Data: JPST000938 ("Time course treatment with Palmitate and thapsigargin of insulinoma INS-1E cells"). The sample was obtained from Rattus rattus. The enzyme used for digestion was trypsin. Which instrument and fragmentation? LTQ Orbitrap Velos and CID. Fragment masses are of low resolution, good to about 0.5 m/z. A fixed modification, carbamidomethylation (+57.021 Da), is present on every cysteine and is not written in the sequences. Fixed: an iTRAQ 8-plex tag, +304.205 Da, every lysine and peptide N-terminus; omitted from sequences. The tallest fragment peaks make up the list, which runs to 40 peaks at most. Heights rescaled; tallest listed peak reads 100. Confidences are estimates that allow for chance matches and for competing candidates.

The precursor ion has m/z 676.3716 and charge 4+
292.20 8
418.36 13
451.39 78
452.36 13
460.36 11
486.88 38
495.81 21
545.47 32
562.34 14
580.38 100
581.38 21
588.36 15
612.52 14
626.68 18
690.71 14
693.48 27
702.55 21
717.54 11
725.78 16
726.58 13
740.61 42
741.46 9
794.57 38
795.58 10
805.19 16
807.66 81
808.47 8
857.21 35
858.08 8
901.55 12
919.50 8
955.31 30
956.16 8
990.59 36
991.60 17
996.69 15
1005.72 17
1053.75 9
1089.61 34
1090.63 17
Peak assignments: 451.39 [y1]; 580.38 [y2]; 693.48 [y3]; 794.57 [y4]; 612.52 [y8++]; 725.78 [y10++]; 807.66 [y11++]; 857.21 [y12++]; 418.36 [b1]; 588.36 [b3]; 717.54 [b4]; 919.50 [b6]; 460.36 [b6++]; 990.59 [b7]; 1089.61 [b8]; 545.47 [b8++]; 740.61 [b11++]; 805.19 [b12++]; 955.31 [b15++]; 1005.72 [b16++]; 562.34 [y2-H2O]; 901.55 [b6-H2O]; 996.69 [b16-H2O++]; 452.36 [y1 iso1]; 581.38 [y2 iso1]; 795.58 [y4 iso1]; 991.60 [b7 iso1]; 1090.63 [b8 iso1]
Sequence: IGIEDSAVYQVESNVTLEK (firm, 99%)
PTMs: only the fixed ones; Chemical formula: C105[13C]14H196N28[15N]2O40; Calculated mass: 2701.4635 Da; Matched intensity: 81%; Bond coverage: 13 of 18; Protein match: Longevity assurance homolog 5 (S. cerevisiae) (Predicted), isoform CRA_a (Cers5, A6KCH5); Precursor neutral mass: 2701.457 Da